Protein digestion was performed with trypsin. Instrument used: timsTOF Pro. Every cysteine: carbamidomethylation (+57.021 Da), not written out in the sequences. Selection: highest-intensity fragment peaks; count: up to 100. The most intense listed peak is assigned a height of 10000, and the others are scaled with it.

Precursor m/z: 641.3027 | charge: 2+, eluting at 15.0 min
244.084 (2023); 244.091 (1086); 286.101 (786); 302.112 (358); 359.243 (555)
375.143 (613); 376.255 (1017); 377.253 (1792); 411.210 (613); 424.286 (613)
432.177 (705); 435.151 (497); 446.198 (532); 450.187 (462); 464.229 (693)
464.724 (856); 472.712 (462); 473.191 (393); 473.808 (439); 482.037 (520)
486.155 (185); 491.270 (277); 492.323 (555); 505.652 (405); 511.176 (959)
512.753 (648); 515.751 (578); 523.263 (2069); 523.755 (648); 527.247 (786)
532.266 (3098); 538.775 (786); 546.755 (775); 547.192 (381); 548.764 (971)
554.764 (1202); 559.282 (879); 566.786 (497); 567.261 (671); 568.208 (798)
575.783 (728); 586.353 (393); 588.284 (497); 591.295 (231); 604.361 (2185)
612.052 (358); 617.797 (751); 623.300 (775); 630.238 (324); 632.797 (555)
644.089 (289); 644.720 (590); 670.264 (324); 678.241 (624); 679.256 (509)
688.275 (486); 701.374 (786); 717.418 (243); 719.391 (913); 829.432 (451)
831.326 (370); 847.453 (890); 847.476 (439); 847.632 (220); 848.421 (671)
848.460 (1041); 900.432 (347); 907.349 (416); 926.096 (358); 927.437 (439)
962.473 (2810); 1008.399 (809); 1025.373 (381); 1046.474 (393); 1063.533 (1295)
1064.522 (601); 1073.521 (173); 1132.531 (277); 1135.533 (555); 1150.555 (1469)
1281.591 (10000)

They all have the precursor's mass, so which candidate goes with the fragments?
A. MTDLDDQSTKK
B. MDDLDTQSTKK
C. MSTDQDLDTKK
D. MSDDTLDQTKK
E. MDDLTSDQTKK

Option C: MSTDQDLDTKK. Matched ions (b and y): 4 for A, 3 for B, 11 for C, 5 for D and 3 for E.

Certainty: 99%
Identified fragments:
376.255 → y3
604.361 → y5
719.391 → y6
847.453 → y7
962.473 → y8
1063.533 → y9
532.266 → y9^2+
1150.555 → y10
575.783 → y10^2+
435.151 → b4
678.241 → b6
586.353 → y5-18
701.374 → y6-18
829.432 → y7-18
523.263 → y9-18^2+
523.755 → y9-17^2+
1132.531 → y10-18
566.786 → y10-18^2+
567.261 → y10-17^2+
302.112 → b3-18
632.797 → precursor-17^2+
1281.591 → precursor